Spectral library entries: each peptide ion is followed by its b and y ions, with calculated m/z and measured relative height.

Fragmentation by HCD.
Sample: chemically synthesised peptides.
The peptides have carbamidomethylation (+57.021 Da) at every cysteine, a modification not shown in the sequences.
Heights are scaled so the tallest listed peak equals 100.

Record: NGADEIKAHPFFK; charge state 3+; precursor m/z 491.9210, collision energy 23
172.072,"24" b2;
243.109,"18" b3;
269.655,"6" y4²⁺;
468.730,"6" b9²⁺;
494.292,"12" y8²⁺;
538.302,"18" y4;
558.814,"12" y9²⁺;
616.327,"88" y10²⁺;
651.846,"71" y11²⁺;
680.356,"100" y12²⁺

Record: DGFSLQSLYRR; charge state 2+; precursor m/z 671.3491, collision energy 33
175.119,"12" y1;
320.124,"5" b3;
407.156,"4" b4;
411.733,"1" y6²⁺;
468.275,"2" y7²⁺;
494.283,"1" y3;
511.791,"3" y8²⁺;
585.325,"2" y9²⁺;
613.836,"100" y10²⁺;
694.399,"2" y5;
822.458,"2" y6;
1167.579,"4" b10

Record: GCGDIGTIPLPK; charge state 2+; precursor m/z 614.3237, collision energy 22
147.113,"2" y1;
218.059,"41" b2;
244.166,"37" y2;
275.081,"7" b3;
357.250,"3" y3;
390.108,"30" b4;
454.302,"64" y4;
503.192,"53" b5;
560.213,"7" b6;
567.386,"12" y5;
585.813,"7" y11²⁺;
661.261,"5" b7;
668.434,"12" y6;
725.456,"100" y7;
774.345,"18" b8;
838.540,"21" y8;
953.567,"8" y9;
984.482,"10" b10;
1010.588,"42" y10

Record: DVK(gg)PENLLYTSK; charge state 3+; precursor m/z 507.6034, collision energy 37
147.113,"31" y1;
215.103,"15" b2;
234.145,"76" y2;
306.174,"2" y5²⁺;
335.193,"75" y3;
457.241,"45" b3;
498.256,"100" y4;
532.785,"5" y9²⁺;
611.340,"61" y5;
653.854,"4" y10²⁺;
683.336,"6" b5;
724.424,"10" y6;
797.379,"10" b6;
838.467,"7" y7;
910.463,"6" b7;
967.509,"5" y8;
1064.562,"7" y9

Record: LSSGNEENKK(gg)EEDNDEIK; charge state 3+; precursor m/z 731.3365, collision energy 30
147.113,"18" y1;
201.123,"32" b2;
260.197,"18" y2;
389.239,"6" y3;
504.266,"9" y4;
617.283,"6" y9²⁺;
618.309,"10" y5;
681.331,"13" y10²⁺;
730.337,"8" b12²⁺;
733.336,"14" y6;
738.352,"12" y11²⁺;
802.874,"12" y12²⁺;
862.379,"16" y7;
867.395,"18" y13²⁺;
924.416,"17" y14²⁺;
952.927,"45" y15²⁺;
991.421,"19" y8;
996.443,"100" y16²⁺;
1039.959,"98" y17²⁺;
1233.559,"11" y9

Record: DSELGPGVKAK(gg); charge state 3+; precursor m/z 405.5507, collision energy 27
203.066,"20" b2;
261.156,"5" y1;
280.182,"1" y4²⁺;
308.692,"1" y5²⁺;
332.109,"16" b3;
332.193,"5" y2;
357.219,"100" y6²⁺;
385.730,"22" y7²⁺;
442.272,"3" y8²⁺;
445.193,"3" b4;
460.288,"15" y3;
559.356,"21" y4;
616.378,"25" y5;
713.430,"22" y6;
770.452,"22" y7

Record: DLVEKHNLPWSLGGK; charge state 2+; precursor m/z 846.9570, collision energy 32
147.113,"38" y1;
204.134,"17" y2;
229.118,"73" b2;
261.156,"58" y3;
328.187,"21" b3;
374.240,"38" y4;
457.229,"12" b4;
461.272,"44" y5;
554.799,"17" y10²⁺;
618.846,"15" y11²⁺;
647.351,"13" y6;
683.367,"12" y12²⁺;
732.902,"15" y13²⁺;
744.404,"100" y7;
745.394,"15" b13²⁺;
789.444,"8" y14²⁺;
836.426,"21" b7;
857.488,"25" y8;
949.510,"44" b8;
971.531,"33" y9;
1046.563,"6" b9;
1108.590,"58" y10;
1232.642,"6" b10;
1236.685,"15" y11;
1319.674,"10" b11;
1365.727,"15" y12

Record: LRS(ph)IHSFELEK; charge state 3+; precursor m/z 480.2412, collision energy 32
147.113,"67" y1;
270.192,"7" b2;
276.155,"16" y2;
344.171,"32" b5²⁺;
387.687,"25" b6²⁺;
389.239,"29" y3;
437.191,"11" b3;
445.224,"15" y7²⁺;
461.221,"18" b7²⁺;
501.766,"3" y8²⁺;
518.282,"20" y4;
525.742,"100" b8²⁺;
582.284,"13" b9²⁺;
646.805,"6" b10²⁺;
665.350,"23" y5;
687.334,"12" b5;
752.383,"61" y6;
774.366,"2" b6;
1050.477,"12" b8

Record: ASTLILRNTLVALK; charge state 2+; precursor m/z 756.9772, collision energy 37
147.113,"100" y1;
159.076,"4" b2;
260.197,"54" y2;
331.234,"34" y3;
373.208,"10" b4;
430.302,"8" y4;
485.788,"8" b9²⁺;
486.292,"9" b5;
755.477,"7" b7;
970.568,"31" b9;
1027.662,"6" y9;
1083.652,"54" b10;
1182.720,"45" b11;
1253.758,"63" b12

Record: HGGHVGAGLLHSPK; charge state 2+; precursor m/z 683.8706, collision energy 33
147.113,"23" y1;
195.088,"53" b2;
244.166,"100" y2;
252.109,"29" b3;
331.198,"63" y3;
389.168,"38" b4;
393.704,"6" b9²⁺;
450.246,"15" b10²⁺;
468.257,"20" y4;
488.236,"43" b5;
518.775,"35" b11²⁺;
545.258,"6" b6;
558.320,"7" y11²⁺;
562.291,"57" b12²⁺;
581.341,"7" y5;
586.830,"13" y12²⁺;
610.818,"5" b13²⁺;
615.341,"34" y13²⁺;
616.295,"11" b7;
673.316,"8" b8;
751.446,"10" y7;
786.401,"28" b9;
822.483,"4" y8;
879.505,"63" y9;
899.485,"55" b10;
978.573,"28" y10;
1036.544,"32" b11;
1115.632,"10" y11;
1123.576,"35" b12;
1172.653,"20" y12;
1229.675,"14" y13

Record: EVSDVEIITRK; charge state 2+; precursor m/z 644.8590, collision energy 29
147.113,"3" y1;
229.118,"31" b2;
303.214,"7" y2;
316.150,"4" b3;
380.240,"2" y6²⁺;
404.262,"22" y3;
429.774,"14" y7²⁺;
431.177,"29" b4;
487.287,"8" y8²⁺;
517.346,"46" y4;
530.246,"8" b5;
530.803,"53" y9²⁺;
580.338,"14" y10²⁺;
630.430,"47" y5;
659.288,"8" b6;
759.472,"92" y6;
772.372,"4" b7;
858.541,"31" y7;
973.568,"23" y8;
1060.600,"100" y9;
1142.605,"3" b10;
1159.668,"1" y10

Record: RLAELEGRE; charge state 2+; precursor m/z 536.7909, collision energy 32
148.060,"13" y1;
270.192,"7" b2;
341.230,"6" b3;
361.183,"93" y3;
463.264,"46" b8²⁺;
470.272,"43" b4;
490.226,"5" y4;
583.356,"30" b5;
603.310,"36" y5;
712.399,"100" b6;
732.352,"9" y6;
769.420,"24" b7;
803.389,"37" y7;
916.473,"46" y8

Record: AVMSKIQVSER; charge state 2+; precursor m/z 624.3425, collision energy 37
171.113,"46" b2;
175.119,"36" y1;
302.153,"9" b3;
304.162,"3" y2;
389.185,"3" b4;
391.194,"17" y3;
430.253,"16" y7²⁺;
473.769,"12" y8²⁺;
490.262,"25" y4;
539.290,"13" y9²⁺;
588.824,"2" y10²⁺;
618.321,"70" y5;
630.364,"5" b6;
731.405,"100" y6;
859.500,"35" y7;
946.532,"77" y8;
1077.572,"62" y9